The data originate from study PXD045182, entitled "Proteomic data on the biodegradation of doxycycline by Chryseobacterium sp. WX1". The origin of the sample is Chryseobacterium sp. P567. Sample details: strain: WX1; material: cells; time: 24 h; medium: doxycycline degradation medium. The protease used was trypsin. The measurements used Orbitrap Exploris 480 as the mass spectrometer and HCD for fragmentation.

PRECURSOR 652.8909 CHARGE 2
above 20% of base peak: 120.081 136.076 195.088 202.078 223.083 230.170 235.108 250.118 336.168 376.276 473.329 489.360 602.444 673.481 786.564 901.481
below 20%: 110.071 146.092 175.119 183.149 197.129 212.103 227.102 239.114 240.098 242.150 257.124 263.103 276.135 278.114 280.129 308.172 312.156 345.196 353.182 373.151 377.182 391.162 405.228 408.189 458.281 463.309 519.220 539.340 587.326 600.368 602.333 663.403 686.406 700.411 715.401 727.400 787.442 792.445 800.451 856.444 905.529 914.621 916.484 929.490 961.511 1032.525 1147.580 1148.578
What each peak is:
- 376.276: y1+ +K[+229.1629]
- 489.360: y2+ +I
- 602.444: y3+ +I
- 673.481: y4+ +A
- 786.564: y5+ +L
- 914.621: y6+ +Q
- 263.103: b2+ +DF
- 391.162: b3+ +Q
- 519.220: b4+ +Q
- 373.151: b3-H2O+
- 235.108: a2+
- 120.081: imm F
- 230.170: intact tag
Candidates: {"DFQQLAIIK[+229.1629]": "99%"}
PTMs: a TMT 6/10/11-plex tag on K9; Chemical formula: C58[13C]4H102N13[15N]O16; Precursor error: -2.3 ppm; Intensity explained: 42%; Bonds covered: 7 of 8; Measured neutral mass: 1303.767 Da; Stretches of unproven order: D1-F2